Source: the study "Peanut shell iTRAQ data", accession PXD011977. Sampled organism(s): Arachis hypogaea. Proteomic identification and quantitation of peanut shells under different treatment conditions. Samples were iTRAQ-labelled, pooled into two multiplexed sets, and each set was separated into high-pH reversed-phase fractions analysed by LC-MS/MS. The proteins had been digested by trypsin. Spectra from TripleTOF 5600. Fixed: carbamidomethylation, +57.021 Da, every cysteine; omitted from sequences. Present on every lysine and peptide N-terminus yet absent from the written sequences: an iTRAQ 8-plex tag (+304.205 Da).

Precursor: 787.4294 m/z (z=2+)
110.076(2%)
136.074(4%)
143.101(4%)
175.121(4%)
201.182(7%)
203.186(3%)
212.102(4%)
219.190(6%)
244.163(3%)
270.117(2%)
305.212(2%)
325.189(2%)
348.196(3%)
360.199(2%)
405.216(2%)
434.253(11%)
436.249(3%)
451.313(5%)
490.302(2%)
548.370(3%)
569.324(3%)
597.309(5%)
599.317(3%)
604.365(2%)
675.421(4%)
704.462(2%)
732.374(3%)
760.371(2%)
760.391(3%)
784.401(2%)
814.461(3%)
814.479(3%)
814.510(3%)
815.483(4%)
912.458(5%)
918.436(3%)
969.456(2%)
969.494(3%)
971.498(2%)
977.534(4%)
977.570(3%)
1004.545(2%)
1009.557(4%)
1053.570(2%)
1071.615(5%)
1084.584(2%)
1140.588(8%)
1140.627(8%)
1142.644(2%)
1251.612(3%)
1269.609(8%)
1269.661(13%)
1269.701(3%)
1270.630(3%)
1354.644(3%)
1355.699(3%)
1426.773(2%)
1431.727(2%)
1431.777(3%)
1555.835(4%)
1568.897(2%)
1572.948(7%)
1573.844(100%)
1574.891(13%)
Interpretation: EYYPNIITTR (90%)
Elemental formula: C65[13C]7H112N17[15N]O21
Calculated monoisotopic mass: 1572.8455 Da
Error: -0.8 ppm
Explained intensity: 44%
Cleavages seen: 5 of 9
Order not fixed by the main ion series: P4-I6, I7-T9
Assigned peaks: 175.121 (y1) | 490.302 (y4) | 814.479 (y7) | 977.534 (y8) | 1140.588 (y9) | 434.253 (b1) | 597.309 (b2) | 760.391 (b3) | 569.324 (a2) | 732.374 (a3) | 1573.844 (precursor) | 136.074 (Imm-Y) | 305.212 (tag ion)